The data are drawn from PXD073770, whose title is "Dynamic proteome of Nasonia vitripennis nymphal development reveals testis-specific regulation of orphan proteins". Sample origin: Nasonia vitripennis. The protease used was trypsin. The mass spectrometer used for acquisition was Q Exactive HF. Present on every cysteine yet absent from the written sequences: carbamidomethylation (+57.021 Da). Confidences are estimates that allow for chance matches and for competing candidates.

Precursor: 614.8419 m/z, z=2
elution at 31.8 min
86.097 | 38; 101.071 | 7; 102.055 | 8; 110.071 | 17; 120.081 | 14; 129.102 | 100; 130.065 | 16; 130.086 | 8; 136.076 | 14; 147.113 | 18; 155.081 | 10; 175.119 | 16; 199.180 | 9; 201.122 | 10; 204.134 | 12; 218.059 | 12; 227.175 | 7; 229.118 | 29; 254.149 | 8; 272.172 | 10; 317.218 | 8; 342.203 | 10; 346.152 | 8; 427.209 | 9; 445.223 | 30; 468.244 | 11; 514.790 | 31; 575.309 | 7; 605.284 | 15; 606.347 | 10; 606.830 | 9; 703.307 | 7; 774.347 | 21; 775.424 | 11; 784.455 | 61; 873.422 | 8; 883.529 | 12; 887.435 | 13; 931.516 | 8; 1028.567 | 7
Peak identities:
y1	147.113
y2	204.134
y3	317.218
y7	784.455
y8	883.529
b2	218.059
b3	346.152
b4	445.223
y1-H2O	129.102
y1-NH3	130.086
b4-H2O	427.209
internal PQEI	468.244
Imm-L/I	86.097
Imm-Q	101.071
Imm-E	102.055
Sequence: GCKVPQEILGK
Estimated probability: 99%
Modified residues: only the fixed ones; Intensity explained: 52%; Bonds covered: 6 of 10; Taxon: Nasonia vitripennis; Measured neutral mass: 1227.669 Da; Cleavage: one end was not made by the enzyme; Residues the ladder does not order: G1-C2, P5-I8